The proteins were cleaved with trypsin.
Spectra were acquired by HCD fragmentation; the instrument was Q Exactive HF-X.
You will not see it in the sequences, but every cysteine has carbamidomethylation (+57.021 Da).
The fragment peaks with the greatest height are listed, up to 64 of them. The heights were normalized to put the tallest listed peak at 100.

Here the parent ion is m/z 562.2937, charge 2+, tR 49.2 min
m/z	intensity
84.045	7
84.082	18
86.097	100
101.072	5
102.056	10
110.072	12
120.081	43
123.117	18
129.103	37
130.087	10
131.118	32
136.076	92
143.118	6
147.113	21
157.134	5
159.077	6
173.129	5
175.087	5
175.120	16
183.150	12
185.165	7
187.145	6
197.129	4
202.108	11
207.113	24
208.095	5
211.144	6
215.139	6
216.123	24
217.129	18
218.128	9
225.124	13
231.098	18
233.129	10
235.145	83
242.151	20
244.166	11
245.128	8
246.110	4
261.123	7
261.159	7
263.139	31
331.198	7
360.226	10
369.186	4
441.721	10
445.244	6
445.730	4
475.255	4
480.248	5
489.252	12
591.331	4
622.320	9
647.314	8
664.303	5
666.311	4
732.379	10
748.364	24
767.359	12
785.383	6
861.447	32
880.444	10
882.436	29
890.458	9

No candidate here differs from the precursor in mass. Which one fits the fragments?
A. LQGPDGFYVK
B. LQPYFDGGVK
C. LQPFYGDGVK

Pick B, LQPYFDGGVK. b and y ions matched in the spectrum: 4 for A, 8 for B and 6 for C.

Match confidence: very high, 99%
Peak identities: imm. Q-NH3 (84.05), imm. K-NH3 (84.08), imm. L/I (86.10), imm. Q (101.07), imm. F (120.08), y(1)-H2O (129.10), y(1)-NH3 (130.09), imm. Y (136.08), y(1) (147.11), b(2)-NH3 (225.12), b(2) (242.15), y(4) (360.23), y(8)^2+ (441.72), y(5) (475.26), y(6) (622.32), y(7) (785.38), y(8) (882.44)